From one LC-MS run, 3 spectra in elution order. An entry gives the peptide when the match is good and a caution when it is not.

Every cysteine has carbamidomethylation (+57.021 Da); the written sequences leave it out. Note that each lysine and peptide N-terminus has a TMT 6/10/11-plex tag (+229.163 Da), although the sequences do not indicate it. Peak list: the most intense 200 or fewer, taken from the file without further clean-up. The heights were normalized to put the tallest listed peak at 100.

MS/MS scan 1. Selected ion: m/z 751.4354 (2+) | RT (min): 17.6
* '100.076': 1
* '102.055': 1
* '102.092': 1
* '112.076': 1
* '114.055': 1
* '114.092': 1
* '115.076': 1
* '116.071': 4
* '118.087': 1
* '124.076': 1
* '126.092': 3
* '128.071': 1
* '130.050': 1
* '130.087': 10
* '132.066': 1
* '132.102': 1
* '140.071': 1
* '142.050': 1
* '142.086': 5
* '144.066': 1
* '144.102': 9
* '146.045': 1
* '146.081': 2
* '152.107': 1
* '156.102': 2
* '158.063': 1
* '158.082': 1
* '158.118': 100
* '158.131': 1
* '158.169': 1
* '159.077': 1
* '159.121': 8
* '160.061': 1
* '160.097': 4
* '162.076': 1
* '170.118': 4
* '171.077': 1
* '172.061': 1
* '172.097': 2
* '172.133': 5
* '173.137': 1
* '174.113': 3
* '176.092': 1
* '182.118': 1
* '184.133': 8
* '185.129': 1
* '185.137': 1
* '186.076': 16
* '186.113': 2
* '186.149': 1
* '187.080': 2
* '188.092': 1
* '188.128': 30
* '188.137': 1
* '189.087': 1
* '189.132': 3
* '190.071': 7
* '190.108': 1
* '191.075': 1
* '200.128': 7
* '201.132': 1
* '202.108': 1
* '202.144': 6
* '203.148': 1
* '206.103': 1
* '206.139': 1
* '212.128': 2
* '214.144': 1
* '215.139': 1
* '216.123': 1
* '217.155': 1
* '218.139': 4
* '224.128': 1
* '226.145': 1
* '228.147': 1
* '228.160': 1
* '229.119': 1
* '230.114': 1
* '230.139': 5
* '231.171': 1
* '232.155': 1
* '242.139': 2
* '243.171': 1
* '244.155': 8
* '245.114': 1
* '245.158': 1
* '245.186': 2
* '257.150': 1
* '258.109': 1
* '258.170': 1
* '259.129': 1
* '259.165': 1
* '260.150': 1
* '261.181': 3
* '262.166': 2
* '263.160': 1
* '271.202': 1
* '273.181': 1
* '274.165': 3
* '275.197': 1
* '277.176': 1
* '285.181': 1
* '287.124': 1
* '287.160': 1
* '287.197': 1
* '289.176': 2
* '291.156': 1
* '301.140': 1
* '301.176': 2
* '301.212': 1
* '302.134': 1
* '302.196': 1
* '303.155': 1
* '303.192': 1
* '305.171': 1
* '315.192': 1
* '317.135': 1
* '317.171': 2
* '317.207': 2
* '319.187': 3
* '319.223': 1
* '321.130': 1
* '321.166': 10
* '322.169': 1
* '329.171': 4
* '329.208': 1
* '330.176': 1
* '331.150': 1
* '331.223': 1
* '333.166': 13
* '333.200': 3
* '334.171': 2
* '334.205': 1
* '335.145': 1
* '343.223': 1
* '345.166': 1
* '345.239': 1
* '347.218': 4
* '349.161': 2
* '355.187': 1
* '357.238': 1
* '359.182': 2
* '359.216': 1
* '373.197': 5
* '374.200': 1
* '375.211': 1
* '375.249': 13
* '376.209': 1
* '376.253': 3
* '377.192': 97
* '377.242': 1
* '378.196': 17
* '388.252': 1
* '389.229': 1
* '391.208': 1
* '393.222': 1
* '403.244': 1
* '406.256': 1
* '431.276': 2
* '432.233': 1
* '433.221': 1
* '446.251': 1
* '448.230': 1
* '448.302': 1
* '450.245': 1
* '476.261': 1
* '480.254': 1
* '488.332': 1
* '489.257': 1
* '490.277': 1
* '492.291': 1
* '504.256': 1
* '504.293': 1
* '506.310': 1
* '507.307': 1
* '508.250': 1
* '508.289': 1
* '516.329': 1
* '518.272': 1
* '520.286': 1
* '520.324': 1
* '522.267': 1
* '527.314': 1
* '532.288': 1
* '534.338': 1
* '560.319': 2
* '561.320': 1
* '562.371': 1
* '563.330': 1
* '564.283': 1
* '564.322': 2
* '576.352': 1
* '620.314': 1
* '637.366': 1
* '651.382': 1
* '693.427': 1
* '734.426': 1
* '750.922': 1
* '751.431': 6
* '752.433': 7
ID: no peptide assigned

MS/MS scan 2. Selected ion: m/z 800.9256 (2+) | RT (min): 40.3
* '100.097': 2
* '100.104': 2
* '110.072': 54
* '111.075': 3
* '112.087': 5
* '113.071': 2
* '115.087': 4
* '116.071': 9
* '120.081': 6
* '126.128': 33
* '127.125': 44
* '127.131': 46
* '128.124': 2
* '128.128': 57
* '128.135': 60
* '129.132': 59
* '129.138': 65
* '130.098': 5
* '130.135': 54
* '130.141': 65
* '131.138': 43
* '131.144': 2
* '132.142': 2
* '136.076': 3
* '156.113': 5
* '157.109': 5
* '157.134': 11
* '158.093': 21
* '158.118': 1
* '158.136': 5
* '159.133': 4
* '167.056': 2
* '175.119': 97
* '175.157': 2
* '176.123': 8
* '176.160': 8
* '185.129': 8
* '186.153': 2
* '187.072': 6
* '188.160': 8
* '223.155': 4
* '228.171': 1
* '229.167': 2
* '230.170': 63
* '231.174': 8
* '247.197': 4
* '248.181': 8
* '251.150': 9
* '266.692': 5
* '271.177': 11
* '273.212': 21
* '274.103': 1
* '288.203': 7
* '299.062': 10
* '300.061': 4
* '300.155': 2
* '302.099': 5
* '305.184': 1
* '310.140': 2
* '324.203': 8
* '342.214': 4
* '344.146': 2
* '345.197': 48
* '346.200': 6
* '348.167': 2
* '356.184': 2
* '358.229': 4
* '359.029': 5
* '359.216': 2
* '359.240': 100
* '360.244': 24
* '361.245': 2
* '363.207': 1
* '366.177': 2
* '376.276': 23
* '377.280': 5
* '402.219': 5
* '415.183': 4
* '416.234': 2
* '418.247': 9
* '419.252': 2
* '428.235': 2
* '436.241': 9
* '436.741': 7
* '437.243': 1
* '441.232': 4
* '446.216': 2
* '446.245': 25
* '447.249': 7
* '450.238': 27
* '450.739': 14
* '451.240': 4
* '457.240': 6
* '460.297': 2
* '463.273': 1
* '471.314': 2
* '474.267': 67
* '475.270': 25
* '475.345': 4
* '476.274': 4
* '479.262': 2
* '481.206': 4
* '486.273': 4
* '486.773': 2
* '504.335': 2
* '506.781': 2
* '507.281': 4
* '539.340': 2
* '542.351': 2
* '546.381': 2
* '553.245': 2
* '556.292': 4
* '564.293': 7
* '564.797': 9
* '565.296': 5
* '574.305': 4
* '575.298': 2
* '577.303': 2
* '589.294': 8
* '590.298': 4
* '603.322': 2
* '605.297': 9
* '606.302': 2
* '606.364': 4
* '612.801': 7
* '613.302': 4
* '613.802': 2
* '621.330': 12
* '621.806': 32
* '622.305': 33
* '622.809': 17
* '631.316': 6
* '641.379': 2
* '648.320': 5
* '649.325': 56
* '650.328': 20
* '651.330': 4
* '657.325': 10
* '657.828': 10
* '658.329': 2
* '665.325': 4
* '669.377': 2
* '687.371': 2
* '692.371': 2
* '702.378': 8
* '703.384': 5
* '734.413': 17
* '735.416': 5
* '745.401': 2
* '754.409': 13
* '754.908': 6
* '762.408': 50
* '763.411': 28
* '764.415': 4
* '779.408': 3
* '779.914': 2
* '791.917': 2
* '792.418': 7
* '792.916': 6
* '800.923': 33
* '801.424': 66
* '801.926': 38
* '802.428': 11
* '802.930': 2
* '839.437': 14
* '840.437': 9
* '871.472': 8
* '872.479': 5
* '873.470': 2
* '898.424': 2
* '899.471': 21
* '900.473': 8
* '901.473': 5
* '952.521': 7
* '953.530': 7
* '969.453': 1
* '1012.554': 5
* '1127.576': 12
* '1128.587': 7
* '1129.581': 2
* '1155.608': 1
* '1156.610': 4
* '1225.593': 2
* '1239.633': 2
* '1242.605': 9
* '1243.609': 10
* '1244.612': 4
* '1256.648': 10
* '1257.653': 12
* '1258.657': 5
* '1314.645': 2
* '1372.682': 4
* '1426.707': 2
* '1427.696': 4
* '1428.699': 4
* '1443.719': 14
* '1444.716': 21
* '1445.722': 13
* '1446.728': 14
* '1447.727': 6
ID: not identified

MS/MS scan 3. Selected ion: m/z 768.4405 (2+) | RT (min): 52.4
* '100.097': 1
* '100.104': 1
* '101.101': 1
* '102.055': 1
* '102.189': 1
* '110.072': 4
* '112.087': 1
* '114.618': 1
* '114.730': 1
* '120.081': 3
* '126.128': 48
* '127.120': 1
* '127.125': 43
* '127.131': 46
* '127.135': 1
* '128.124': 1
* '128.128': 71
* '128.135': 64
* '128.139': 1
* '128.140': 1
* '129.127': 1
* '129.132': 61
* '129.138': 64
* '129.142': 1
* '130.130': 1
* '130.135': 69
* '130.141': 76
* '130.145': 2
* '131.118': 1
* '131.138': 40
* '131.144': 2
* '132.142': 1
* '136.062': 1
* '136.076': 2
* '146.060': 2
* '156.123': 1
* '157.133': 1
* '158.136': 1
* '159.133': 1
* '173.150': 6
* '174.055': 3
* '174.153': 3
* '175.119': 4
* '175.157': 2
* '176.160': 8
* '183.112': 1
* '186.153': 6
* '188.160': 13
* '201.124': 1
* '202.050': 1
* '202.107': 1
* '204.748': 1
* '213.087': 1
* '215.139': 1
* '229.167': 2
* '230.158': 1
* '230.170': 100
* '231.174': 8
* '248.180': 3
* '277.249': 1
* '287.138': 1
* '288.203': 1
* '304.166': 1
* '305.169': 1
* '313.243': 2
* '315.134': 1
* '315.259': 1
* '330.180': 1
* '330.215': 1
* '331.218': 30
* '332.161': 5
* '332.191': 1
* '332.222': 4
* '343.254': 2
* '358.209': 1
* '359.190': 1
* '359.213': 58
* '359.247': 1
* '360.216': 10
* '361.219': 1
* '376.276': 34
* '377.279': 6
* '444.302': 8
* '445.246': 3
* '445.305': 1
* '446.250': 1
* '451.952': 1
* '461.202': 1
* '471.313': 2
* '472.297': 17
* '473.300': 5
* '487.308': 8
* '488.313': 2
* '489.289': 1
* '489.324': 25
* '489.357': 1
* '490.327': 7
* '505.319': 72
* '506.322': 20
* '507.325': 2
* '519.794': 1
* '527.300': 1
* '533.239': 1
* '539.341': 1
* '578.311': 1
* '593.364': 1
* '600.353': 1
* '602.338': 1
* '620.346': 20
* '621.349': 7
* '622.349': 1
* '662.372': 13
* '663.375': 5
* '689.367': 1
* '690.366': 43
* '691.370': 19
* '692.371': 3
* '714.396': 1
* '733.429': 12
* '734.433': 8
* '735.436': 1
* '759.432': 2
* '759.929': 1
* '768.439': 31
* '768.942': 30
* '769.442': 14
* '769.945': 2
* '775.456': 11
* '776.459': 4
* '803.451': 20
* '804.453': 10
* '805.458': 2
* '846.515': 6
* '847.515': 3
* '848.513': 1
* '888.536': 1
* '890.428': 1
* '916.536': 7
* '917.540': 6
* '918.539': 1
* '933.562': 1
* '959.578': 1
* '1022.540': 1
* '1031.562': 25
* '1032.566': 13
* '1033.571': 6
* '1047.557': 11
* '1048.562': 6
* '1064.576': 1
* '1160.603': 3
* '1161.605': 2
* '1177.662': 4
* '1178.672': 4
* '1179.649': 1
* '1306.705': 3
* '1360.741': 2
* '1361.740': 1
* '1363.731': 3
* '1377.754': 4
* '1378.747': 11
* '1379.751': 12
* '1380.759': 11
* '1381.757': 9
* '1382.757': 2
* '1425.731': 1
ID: ELAM[Oxidation]LDIEK
Conf.: outside chance, 15%
Could also be: ELAM[Oxidation]DLIEK, outside chance, 10%
Peaks accounted for, taking the likeliest candidate: 230.170 is whole tag; 130.141 is reporter ion; 505.319 is y2; 128.128 is reporter ion; 130.135 is reporter ion; 129.138 is reporter ion; 128.135 is reporter ion; 129.132 is reporter ion; 359.213 is b1; 126.128 is reporter ion; 127.131 is reporter ion; 127.125 is reporter ion; 690.366 is b4; 131.138 is reporter ion; 376.276 is y1; 768.439 is precursor^2; 768.942 is precursor^2 M+1; 331.218 is a1; 1031.562 is b7; 803.451 is b5; 506.322 is y2 M+1; 691.370 is b4 M+1; 472.297 is b2; 769.442 is precursor^2 M+2; 662.372 is a4; 1032.566 is b7 M+1; 733.429 is y4; 775.456 is a5; 1047.557 is y7-NH3; 360.216 is b1 M+1; 804.453 is b5 M+1; 487.308 is y2-H2O; 231.174 is whole tag M+1; 444.302 is a2; 734.433 is y4 M+1; 846.515 is y5; 377.279 is y1 M+1; 1048.562 is y7-NH3 M+1; 1033.571 is b7 M+2; 332.161 is int LAM[Oxidation]; 473.300 is b2 M+1; 663.375 is a4 M+1; 776.459 is a5 M+1; 332.222 is a1 M+1; 1178.672 is y8 M+1; 1177.662 is y8; 1160.603 is b8; 692.371 is b4 M+2; 847.515 is y5 M+1; 445.246 is int LAM[Oxidation]L; 507.325 is y2 M+2; 488.313 is y2-H2O M+1; 759.432 is precursor-H2O^2; 769.945 is precursor^2 M+3; 1161.605 is b8 M+1; 805.458 is b5 M+2; 131.144 is reporter ion; 130.145 is reporter ion; 128.139 is reporter ion; 128.140 is reporter ion; 128.124 is reporter ion; 132.142 is reporter ion M+1; 129.142 is reporter ion; 735.436 is y4 M+2; 127.120 is reporter ion; 129.127 is reporter ion; 102.055 is E immonium; 848.513 is y5 M+2; 130.130 is reporter ion; 359.247 is y1-NH3; 358.209 is y4-H2O^2; 445.305 is a2 M+1; 759.929 is precursor-H2O^2 M+1; 1064.576 is y7; 446.250 is int LAM[Oxidation]L M+1; 361.219 is b1 M+2; 127.135 is reporter ion

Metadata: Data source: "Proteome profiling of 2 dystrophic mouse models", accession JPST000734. Taxon: Mus musculus. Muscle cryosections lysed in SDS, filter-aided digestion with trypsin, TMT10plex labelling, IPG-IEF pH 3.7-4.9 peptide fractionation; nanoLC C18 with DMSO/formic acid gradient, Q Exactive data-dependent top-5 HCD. Sample conditions: strain: C57BL/6 background; material: tibialis anterior muscle; health: mixed: healthy and Duchenne muscular dystrophy models; time: 16 weeks of age; multiplexed genotypes: wild type, mdx, mdx52 (3 mice each); fraction: IEF fraction 31. enzyme=trypsin. Mass spectrometer: Q Exactive. Fragmentation method: HCD.